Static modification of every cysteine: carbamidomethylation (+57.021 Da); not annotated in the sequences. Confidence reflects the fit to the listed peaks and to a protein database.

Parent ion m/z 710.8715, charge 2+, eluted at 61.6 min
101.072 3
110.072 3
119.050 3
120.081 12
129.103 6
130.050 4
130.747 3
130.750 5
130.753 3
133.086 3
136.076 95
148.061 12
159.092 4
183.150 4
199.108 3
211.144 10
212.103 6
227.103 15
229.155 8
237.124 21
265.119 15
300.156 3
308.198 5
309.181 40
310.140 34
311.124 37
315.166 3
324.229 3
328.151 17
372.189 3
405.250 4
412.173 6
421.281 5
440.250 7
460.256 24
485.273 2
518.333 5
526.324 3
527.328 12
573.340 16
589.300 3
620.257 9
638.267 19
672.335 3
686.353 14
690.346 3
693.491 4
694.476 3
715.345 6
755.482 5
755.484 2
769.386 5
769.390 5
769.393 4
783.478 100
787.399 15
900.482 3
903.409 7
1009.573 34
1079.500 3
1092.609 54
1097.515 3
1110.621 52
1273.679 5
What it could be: {"IPLPPPPAPETYE": "99%"}
Chemical formula: C68H101N13O20 | Calculated monoisotopic mass: 1419.7286 Da | Backbone bonds with an ion: 8 of 12 | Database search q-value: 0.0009 | Protein match: KH domain-containing, RNA-binding, signal transduction-associated protein 1 (KHDRBS1, Q07666) | Residues: 355-367 | Observed mass: 1419.728 Da
Assigned peaks: 130.050: y1-H2O | 136.076: Y immonium | 148.061: y1 | 183.150: a2 | 199.108: PE-CO internal | 211.144: b2 | 227.103: PE internal | 237.124: TY-CO internal | 265.119: TY internal | 308.198: PLP internal | 310.140: PET-H2O internal | 311.124: y2 | 324.229: b3 | 328.151: PET internal | 405.250: PLPP internal | 412.173: y3 | 421.281: b4 | 460.256: PPPPA internal | 518.333: b5 | 589.300: PPPAPE internal | 620.257: y5-H2O | 638.267: y5 | 755.482: a8 | 783.478: b8 | 903.409: y8 | 1009.573: b10 | 1079.500: y10-H2O | 1092.609: b11-H2O | 1097.515: y10 | 1110.621: b11 | 1273.679: b12

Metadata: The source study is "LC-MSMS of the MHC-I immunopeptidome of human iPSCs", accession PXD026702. The sample derives from Homo sapiens. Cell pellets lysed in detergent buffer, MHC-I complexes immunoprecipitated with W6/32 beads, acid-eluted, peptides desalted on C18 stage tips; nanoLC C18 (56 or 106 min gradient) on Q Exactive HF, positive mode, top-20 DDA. Enzyme: none (no digestion step). Mass spectrometer: Q Exactive HF.